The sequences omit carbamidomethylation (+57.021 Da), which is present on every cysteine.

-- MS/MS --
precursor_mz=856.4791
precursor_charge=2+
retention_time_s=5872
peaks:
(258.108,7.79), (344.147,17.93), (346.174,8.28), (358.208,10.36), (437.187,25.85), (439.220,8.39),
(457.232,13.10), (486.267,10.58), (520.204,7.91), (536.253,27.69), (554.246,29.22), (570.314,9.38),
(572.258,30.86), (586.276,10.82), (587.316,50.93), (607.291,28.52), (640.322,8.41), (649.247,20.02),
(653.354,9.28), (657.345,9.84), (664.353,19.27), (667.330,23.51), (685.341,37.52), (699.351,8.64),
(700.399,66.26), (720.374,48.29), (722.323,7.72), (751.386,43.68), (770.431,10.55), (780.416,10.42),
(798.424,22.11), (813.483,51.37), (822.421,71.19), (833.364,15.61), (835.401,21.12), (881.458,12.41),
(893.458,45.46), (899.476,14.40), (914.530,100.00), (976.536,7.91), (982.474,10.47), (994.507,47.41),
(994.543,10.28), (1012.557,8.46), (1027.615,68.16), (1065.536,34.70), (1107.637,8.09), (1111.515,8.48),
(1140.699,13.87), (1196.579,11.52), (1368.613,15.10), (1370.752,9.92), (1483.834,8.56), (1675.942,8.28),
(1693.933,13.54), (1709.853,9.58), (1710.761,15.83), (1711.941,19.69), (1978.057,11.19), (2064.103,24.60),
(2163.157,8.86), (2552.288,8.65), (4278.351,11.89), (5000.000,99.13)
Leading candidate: EVLDDLLTLLTQNPK
Certainty: 0.45
Other candidates: EVLDDLLTILTQNPK 0.45; EVLDDLITILTQNPK 0.10
Mass alone cannot separate the I and L versions.
Precursor neutral mass: 1710.944 Da
Annotated peaks (first sequence): 344.147 int. LDD | 358.208 y3+ | 439.220 b4-H2O+ | 457.232 b4+ | 486.267 y4+ | 554.246 b5-H2O+ | 572.258 b5+ | 587.316 y5+ | 657.345 a6+ | 667.330 b6-H2O+ | 685.341 b6+ | 700.399 y6+ | 770.431 a7+ | 780.416 b7-H2O+ | 798.424 b7+ | 813.483 y7+ | 881.458 b8-H2O+ | 899.476 b8+ | 914.530 y8+ | 994.543 b9-H2O+ | 1012.557 b9+ | 1027.615 y9+ | 1107.637 b10-H2O+ | 1140.699 y10+ | 1370.752 y12+ | 1483.834 y13+ | 1711.941 precursor+
Apparently also in the isolation window: LCYVALDFEQEM[Oxidation]ATAASSSSLEK, 3+, precursor 856.07. Ions: 437.187 b3+ | 536.253 b4+ | 607.291 b5+ | 720.374 b6+ | 835.401 b7+ | 982.474 b8+ | 1111.515 b9+ | 1368.613 b11+

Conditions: The sample is from Adineta vaga. Experimental condition: material: whole animal soluble protein extract. The digestion used trypsin. Which instrument? timsTOF Pro.